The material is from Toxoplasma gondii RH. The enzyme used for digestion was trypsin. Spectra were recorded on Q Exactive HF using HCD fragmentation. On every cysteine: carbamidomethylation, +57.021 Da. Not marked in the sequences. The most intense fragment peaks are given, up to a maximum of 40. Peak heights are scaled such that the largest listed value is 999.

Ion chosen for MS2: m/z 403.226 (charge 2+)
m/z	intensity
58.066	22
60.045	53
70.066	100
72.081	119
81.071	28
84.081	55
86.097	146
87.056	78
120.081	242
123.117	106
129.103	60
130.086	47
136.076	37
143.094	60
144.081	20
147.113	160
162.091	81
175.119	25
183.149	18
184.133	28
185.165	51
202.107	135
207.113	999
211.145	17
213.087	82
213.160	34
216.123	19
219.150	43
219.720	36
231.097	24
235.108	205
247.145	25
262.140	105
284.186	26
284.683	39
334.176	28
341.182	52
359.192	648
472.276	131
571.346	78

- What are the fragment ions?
  147.113 y1 +K, 262.140 y2 +D, 359.192 y3 +P, 472.276 y4 +L, 571.346 y5 +V, 235.108 b2 +SF, 334.176 b3 +V, 129.103 y1-H2O, 130.086 y1-NH3, 341.182 y3-H2O, 60.045 a1, 207.113 a2, 183.149 int. LP-CO, 185.165 int. VL-CO, 211.145 int. LP, 213.087 int. PD, 213.160 int. VL, 219.150 int. FV-CO, 247.145 int. FV, 70.066 immonium P, 72.081 immonium V, 84.081 immonium K-NH3, 86.097 immonium L/I, 120.081 immonium F

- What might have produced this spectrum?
  SFVLPDK
Assignment confidence: confident
Lower-ranked matches: none